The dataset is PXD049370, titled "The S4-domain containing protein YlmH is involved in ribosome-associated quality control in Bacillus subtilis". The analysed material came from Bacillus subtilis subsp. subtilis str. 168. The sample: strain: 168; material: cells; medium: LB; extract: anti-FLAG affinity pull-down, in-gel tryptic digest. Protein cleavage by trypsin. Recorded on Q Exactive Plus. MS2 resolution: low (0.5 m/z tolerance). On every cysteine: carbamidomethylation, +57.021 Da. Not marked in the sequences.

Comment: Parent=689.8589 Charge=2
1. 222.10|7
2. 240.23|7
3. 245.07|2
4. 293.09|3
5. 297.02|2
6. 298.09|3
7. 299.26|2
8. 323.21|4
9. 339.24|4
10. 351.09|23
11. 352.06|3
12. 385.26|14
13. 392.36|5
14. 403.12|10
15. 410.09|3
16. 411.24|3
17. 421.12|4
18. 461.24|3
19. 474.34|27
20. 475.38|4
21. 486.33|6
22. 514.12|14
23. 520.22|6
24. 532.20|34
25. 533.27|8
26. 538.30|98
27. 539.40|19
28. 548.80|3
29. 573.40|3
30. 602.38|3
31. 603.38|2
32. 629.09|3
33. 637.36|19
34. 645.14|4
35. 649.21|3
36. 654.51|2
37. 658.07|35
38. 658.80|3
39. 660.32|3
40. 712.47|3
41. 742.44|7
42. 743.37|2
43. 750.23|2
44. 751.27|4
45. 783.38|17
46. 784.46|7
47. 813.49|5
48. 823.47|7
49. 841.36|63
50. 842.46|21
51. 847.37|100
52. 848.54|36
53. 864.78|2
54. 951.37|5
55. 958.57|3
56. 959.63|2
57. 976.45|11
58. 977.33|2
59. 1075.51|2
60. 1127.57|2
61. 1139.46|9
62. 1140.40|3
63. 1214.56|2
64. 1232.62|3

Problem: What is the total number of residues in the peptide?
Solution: The peptide has 11 residues.

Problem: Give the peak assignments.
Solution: 538.30 y4, 637.36 y5, 750.23 y6, 847.37 y7, 976.45 y8, 1139.46 y9, 240.23 b2, 403.12 b3, 532.20 b4, 629.09 b5, 742.44 b6, 841.36 b7, 1232.62 b10, 520.22 y4-H2O, 958.57 y8-H2O, 222.10 b2-H2O, 385.26 b3-H2O, 514.12 b4-H2O, 823.47 b7-H2O, 1214.56 b10-H2O, 813.49 a7, 533.27 b4 M+1, 539.40 y4 M+1, 743.37 b6 M+1, 842.46 b7 M+1, 848.54 y7 M+1, 959.63 y8-H2O M+1, 977.33 y8 M+1, 1140.40 y9 M+1

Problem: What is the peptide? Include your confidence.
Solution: [Gln->pyro-Glu]-QKYEPLVPM[Oxidation]FK, secure, 99%

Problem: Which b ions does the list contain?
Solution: b2, b3, b4, b5, b6, b7 and b10.

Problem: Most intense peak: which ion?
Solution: mz=847.37; ion=y7; description=the last 7 residues (PLVPMFK), charge 1+

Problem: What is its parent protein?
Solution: Ribonuclease R (rnr, O32231), residues 387 to 397.